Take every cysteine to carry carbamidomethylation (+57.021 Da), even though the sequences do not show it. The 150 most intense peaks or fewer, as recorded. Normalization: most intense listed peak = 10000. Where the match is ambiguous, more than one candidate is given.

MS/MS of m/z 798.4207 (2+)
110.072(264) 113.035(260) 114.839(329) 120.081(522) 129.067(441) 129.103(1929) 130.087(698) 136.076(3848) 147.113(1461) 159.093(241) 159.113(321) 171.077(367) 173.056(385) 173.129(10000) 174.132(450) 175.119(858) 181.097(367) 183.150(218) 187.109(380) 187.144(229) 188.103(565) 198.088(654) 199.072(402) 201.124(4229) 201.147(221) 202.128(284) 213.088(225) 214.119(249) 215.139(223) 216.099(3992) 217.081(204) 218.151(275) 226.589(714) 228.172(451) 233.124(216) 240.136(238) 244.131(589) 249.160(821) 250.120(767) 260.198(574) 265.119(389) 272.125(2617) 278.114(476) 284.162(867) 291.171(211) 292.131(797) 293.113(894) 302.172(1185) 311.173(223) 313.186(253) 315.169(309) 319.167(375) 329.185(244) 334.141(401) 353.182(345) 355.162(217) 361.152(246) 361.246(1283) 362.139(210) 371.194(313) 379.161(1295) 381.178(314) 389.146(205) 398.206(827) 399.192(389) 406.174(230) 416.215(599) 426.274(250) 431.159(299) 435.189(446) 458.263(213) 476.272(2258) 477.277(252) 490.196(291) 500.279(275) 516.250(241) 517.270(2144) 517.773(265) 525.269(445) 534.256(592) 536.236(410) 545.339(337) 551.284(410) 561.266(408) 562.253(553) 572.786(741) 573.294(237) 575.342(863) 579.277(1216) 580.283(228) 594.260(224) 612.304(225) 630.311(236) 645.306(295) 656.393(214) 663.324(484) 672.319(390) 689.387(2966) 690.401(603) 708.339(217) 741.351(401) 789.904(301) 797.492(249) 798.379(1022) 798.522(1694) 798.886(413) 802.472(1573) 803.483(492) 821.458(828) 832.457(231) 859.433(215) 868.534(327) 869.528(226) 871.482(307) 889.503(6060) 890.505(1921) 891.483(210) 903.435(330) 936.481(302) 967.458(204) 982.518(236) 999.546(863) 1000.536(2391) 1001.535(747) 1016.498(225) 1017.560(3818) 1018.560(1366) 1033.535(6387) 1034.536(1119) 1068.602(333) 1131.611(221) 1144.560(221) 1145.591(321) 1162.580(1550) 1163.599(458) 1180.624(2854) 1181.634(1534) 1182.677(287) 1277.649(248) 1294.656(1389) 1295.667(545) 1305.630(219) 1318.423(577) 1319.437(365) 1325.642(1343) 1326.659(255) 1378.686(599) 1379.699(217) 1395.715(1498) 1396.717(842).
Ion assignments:
y1: 147.113
y2: 260.198
y3: 361.246
y4: 476.272
y5: 575.342
y6: 689.387
y7: 802.472
y8: 889.503
y9: 1017.560
y10: 1180.624
y11: 1294.656
y12: 1395.715
b2: 201.124
b3: 302.172
b4: 416.215
b5: 579.277
y1-18: 129.103
y1-17: 130.087
y4-18: 458.263
y9-18: 999.546
y9-17: 1000.536
y9-18^2: 500.279
y10-17: 1163.599
y11-17: 1277.649
y12-17: 1378.686
b3-18: 284.162
b4-18: 398.206
b4-17: 399.192
b5-18: 561.266
b5-17: 562.253
a2: 173.129
a5: 551.284
prec-17^2: 789.904
IT-28 internal: 187.144
TN-28 internal: 188.103
TN-18 internal: 198.088
DT-18 internal: 199.072
NV internal: 214.119
IT internal: 215.139
TN internal: 216.099
DT internal: 217.081
NY-28 internal: 250.120
NY internal: 278.114
YQ internal: 292.131
ITN-18 internal: 311.173
SIN internal: 315.169
ITN internal: 329.185
TNY-18 internal: 361.152
TNY internal: 379.161
NYQ internal: 406.174
imm Y: 136.076
a2 13C: 174.132
b2 13C: 202.128
y4 13C: 477.277
b5 13C: 580.283
y8 13C: 890.505
y9-17 13C: 1001.535
y9 13C: 1018.560
y10 13C: 1181.634
y11 13C: 1295.667
y12-17 13C: 1379.699
y12 13C: 1396.717
Peptide matches:
  SITNYQSINVDTLK - 99%
Mods: none
Calculated mass: 1594.8203 Da
Mass error: +4.1 ppm
Backbone bonds with an ion: 12 of 13
Measured neutral mass: 1594.827 Da

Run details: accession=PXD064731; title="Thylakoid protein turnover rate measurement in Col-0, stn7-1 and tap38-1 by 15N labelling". Source species: Arabidopsis thaliana. The study asks how state transitions affect thylakoid protein turnover in Arabidopsis. In vivo 15N labelling was used to measure turnover rates in wild type Col-0 and in stn7-1 and tap38-1 knockout mutants, which are locked in State I and State II respectively. Only two wild-type runs, at labelling time points T0 and T1, are present here. Recorded for this sample: strain: Col-0; genotype: wild type; treatment: 15N metabolic labelling. The proteins underwent trypsin digestion. Precursors were fragmented using HCD; instrument: Orbitrap Exploris 240.